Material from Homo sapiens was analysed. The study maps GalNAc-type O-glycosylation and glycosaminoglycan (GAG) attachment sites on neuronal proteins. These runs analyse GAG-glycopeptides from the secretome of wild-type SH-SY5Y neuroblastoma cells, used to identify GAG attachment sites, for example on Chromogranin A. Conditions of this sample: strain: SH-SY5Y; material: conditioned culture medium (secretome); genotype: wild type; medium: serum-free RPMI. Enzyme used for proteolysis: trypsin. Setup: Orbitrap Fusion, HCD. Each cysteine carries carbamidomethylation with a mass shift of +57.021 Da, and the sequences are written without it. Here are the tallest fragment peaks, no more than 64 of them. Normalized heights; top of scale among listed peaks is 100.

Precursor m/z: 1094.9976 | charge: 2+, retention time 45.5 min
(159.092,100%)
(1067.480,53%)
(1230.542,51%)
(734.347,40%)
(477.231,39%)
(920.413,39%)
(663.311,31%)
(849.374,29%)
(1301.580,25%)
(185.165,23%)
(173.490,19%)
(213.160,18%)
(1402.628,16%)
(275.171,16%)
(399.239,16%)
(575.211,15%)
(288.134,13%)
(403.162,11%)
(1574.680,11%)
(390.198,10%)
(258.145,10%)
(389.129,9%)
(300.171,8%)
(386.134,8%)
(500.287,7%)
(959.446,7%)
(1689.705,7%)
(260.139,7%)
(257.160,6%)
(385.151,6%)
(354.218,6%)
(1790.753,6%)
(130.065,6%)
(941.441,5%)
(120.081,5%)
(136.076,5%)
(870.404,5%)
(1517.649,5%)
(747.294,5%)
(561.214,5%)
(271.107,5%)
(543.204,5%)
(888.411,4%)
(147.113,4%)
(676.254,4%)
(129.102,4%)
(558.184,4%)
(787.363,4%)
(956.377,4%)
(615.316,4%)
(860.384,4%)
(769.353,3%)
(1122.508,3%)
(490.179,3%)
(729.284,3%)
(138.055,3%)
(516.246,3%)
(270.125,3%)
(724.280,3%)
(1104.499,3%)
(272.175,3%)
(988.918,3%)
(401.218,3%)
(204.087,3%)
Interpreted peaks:
147.11,y1
275.17,y2
390.20,y3
477.23,y4
663.31,y5
734.35,y6
849.37,y7
920.41,y8
1067.48,y9
1230.54,y10
1301.58,y11
1402.63,y12
1517.65,y13
1574.68,y14
1689.71,y15
1790.75,y16
988.92,y17++
213.16,b2
399.24,b3
500.29,b4
615.32,b5
787.36,b7
888.41,b8
959.45,b9
1122.51,b10
129.10,y1-H2O
257.16,y2-H2O
258.15,y2-NH3
769.35,b7-H2O
870.40,b8-H2O
941.44,b9-H2O
1104.50,b10-H2O
185.17,a2
260.14,int WT-CO
270.13,int WT-H2O
272.18,int LW-CO
288.13,int WT
300.17,int LW
385.15,int WTD-H2O
389.13,int TDGD
401.22,int LWT
403.16,int WTD
516.25,int LWTD
120.08,F immonium
136.08,Y immonium
159.09,W immonium
Top hit: VLWTDGDTAYFADAWSDQK - 99%
Formula: C100H137N23O33
Calculated monoisotopic mass: 2187.9749 Da
Bond coverage: 17 of 18
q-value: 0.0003
Organism: Homo sapiens
Measured neutral mass: 2187.981 Da
Order not fixed by the main ion series: V1-L2